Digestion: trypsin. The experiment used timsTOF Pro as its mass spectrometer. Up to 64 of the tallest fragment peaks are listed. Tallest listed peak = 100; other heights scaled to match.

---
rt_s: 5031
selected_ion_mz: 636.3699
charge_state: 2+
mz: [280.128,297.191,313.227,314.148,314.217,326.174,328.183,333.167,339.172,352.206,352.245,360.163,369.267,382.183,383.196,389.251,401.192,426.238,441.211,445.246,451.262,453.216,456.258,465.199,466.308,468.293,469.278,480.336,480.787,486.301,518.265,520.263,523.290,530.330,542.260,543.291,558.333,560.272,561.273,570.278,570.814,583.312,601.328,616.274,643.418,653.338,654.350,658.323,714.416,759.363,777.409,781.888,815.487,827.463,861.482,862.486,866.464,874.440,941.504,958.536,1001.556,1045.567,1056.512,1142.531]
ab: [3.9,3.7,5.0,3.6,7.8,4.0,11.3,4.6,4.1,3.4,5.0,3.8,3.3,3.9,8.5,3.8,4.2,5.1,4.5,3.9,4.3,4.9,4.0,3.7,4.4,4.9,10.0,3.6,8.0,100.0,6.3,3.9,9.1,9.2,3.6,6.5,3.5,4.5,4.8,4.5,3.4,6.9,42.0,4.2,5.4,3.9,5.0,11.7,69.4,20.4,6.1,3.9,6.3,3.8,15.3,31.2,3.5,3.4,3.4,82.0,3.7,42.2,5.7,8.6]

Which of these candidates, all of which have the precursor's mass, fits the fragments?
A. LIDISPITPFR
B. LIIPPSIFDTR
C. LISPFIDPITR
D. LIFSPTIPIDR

Answer: C

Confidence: 99%
Peak labels: y3 (389.251), y4 (486.301), y5 (601.328), y6 (714.416), y7 (861.482), y8 (958.536), y9 (1045.567), y9++ (523.290), b5 (558.333), y4-H2O (468.293), y4-NH3 (469.278), y8-NH3 (941.504), a5 (530.330), int IDP (326.174), int ISPF (445.246)